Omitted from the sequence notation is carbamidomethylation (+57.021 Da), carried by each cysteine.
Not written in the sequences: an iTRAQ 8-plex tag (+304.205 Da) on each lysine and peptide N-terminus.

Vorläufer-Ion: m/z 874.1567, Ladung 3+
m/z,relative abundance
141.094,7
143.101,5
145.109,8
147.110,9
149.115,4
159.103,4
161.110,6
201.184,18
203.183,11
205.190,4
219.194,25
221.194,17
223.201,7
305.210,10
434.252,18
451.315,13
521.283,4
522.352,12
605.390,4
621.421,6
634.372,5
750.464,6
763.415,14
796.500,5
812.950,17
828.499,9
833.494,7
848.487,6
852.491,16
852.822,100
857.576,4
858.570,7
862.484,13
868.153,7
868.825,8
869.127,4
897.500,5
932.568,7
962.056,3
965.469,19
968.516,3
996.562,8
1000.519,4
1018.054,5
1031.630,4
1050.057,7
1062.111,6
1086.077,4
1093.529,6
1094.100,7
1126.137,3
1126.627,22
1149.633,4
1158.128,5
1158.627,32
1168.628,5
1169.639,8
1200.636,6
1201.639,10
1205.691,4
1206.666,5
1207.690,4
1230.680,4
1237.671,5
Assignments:
- 451.315: y1
- 522.352: y2
- 621.421: y3
- 750.464: y4
- 897.500: y5
- 996.562: y6
- 828.499: y9^2
- 1094.100: y14^2
- 434.252: b1
- 521.283: b2
- 634.372: b3
- 965.469: b6
- 1093.529: b7
- 763.415: b8^2
- 812.950: b9^2
- 862.484: b10^2
- 1000.519: b12^2
- 1050.057: b13^2
- 833.494: y5-CH4SO
- 932.568: y6-CH4SO
- 1031.630: y7-CH4SO
- 796.500: y9-CH4SO^2
- 1062.111: y14-CH4SO^2
- 852.822: parent-CH4SO^3
- 868.153: parent-H2O^3
- 305.210: whole tag
First choice: ESLSEDQKVVM(ox)EVAK (confidence 99%)
Elemental formula: C92[13C]21H194N27[15N]3O37S | Error: -2.9 ppm | Matched intensity: 51% | Protein match: H(+)-transporting two-sector ATPase (PTTT1_LOCUS9686, A0A8J9X105)

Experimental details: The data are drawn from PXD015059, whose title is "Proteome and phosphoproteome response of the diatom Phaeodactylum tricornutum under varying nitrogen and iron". Organism of origin: Phaeodactylum tricornutum. Conditions of this sample: material: cells. Proteins were proteolysed with trypsin. The instrument was LTQ Orbitrap Velos.